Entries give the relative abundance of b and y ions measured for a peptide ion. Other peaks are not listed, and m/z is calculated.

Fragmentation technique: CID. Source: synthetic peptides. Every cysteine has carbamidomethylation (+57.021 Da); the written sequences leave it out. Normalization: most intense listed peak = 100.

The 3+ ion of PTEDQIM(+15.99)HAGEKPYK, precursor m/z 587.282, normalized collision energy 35
199.108  7 b(2); 268.166  1 y(4)++; 310.176  3 y(2); 328.150  3 b(3)
332.687  1 y(5)++; 396.716  2 y(7)++; 407.229  11 y(3); 443.177  18 b(4)
465.246  9 y(8)++; 484.711  20 b(8)++; 520.229  26 b(9)++; 535.324  10 y(4)
538.763  14 y(9)++; 548.740  4 b(10)++; 571.236  6 b(5); 595.305  2 y(10)++
613.261  6 b(11)++; 659.335  19 y(11)++; 664.366  3 y(5); 677.309  7 b(12)++
684.320  11 b(6); 716.848  26 y(12)++; 721.388  29 y(6); 725.835  2 b(13)++
781.369  100 y(13)++; 792.425  13 y(7); 807.367  19 b(14)++; 831.893  57 y(14)++
929.484  6 y(8); 968.414  1 b(8); 1039.451  1 b(9); 1076.519  2 y(9)
1096.473  1 b(10); 1189.603  1 y(10); 1225.515  2 b(11); 1317.662  1 y(11)
1353.610  1 b(12)

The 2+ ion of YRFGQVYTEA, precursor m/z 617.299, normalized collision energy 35
219.098  7 y(2); 320.145  25 y(3); 320.172  25 b(2); 376.198  5 b(6)++
457.730  3 b(7)++; 467.240  2 b(3); 483.209  27 y(4); 508.253  8 b(8)++
524.262  2 b(4); 535.767  1 y(9)++; 572.775  100 b(9)++; 582.277  9 y(5)
652.320  15 b(5); 710.336  1 y(6); 751.389  44 b(6); 767.357  1 y(7)
914.425  56 y(8); 914.452  56 b(7); 1015.500  27 b(8); 1070.526  1 y(9)
1144.542  1 b(9)

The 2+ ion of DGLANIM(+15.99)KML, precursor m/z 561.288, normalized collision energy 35
173.056  1 b(2); 263.142  6 y(2); 286.140  6 b(3); 326.182  2 y(5)++
357.177  5 b(4); 383.204  4 y(6)++; 391.237  5 y(3); 430.221  43 b(8)++
471.220  6 b(5); 475.264  4 y(8)++; 495.741  100 b(9)++; 503.775  17 y(9)++
538.273  32 y(4); 584.304  5 b(6); 651.357  6 y(5); 731.339  7 b(7)
765.400  10 y(6); 836.437  9 y(7); 859.434  14 b(8); 949.521  1 y(8)
990.475  37 b(9); 1006.542  1 y(9)

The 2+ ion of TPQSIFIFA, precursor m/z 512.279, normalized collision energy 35
199.108  1 b(2); 237.123  25 y(2); 327.166  1 b(3); 350.207  14 y(3)
414.198  2 b(4); 497.276  100 y(4); 527.282  26 b(5); 610.360  1 y(5)
674.351  26 b(6); 697.392  1 y(6); 787.435  52 b(7); 922.503  1 y(8)
934.503  7 b(8)